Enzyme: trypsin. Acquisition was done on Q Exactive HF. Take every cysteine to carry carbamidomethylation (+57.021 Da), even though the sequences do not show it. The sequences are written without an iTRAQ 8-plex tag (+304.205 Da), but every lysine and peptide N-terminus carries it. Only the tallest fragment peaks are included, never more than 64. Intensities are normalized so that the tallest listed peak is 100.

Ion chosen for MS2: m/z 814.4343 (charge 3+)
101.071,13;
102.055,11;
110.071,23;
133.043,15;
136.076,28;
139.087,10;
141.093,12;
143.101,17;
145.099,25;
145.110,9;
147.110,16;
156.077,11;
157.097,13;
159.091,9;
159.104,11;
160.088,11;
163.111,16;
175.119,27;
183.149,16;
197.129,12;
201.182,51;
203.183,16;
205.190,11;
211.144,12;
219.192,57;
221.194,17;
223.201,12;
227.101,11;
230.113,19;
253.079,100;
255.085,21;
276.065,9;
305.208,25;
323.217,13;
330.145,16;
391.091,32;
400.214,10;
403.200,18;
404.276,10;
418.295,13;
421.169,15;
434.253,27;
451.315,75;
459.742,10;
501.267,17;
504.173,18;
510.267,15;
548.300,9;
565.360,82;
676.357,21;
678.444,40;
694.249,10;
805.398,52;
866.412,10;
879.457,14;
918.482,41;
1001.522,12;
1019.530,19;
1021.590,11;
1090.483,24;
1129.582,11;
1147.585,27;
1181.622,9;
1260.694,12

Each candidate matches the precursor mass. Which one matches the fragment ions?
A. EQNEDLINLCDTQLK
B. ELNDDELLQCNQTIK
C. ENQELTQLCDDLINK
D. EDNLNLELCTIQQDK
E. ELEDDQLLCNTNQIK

C; ENQELTQLCDDLINK. The b and y ions that match come to 4 for A, 2 for B, 12 for C, 2 for D and 5 for E.

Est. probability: 0.99
Peak assignments:
mz,ion
101.071,immonium Q
102.055,immonium E
133.043,immonium C(cam)
391.091,int(CDD)
434.253,b1
451.315,y1
504.173,int(LCDD)
548.300,b2
565.360,y2
676.357,b3
678.444,y3
805.398,b4
918.482,b5
1001.522,b6-18
1019.530,b6
1021.590,y6
1129.582,b7-18
1147.585,b7
1181.622,y7